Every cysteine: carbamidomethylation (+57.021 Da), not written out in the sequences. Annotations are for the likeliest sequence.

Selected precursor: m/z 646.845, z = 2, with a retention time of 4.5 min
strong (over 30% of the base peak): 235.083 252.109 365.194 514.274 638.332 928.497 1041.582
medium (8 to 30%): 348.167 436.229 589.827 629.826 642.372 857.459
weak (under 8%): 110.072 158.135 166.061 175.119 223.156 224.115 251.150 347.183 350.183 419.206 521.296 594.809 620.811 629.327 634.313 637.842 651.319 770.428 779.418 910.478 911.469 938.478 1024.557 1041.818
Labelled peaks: {"imm H": 110.072, "y1": 175.119, "internal HI-28": 223.156, "a2": 224.115, "b2-17": 235.083, "internal HI": 251.150, "b2": 252.109, "b3-18": 347.183, "b3-17": 348.167, "b3": 365.194, "b4-17": 419.206, "b4": 436.229, "y4": 514.274, "y9(2+)": 521.296, "y10(2+)": 589.827, "precursor-18(2+)": 637.842, "precursor-17(2+)": 638.332, "y5": 642.372, "b6": 651.319, "y6": 770.428, "b7": 779.418, "y7": 857.459, "y8-18": 910.478, "y8-17": 911.469, "y8": 928.497, "y9-17": 1024.557, "y9": 1041.582}
ID: NHIASQKPQNR
ID confidence: secure
Close rivals: none
PTMs: none | Matched intensity: 94% | Protein: Sodium/potassium-transporting ATPase subunit beta-2 (100120521, A0A7M7G561) | Position in protein: 214-224 | Stretches of unproven order: P8-N10

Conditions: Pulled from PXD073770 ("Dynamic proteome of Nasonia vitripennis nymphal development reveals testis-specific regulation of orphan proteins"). The sample comes from Nasonia vitripennis. Protein digestion was performed with trypsin. What were the spectra measured on? Q Exactive HF.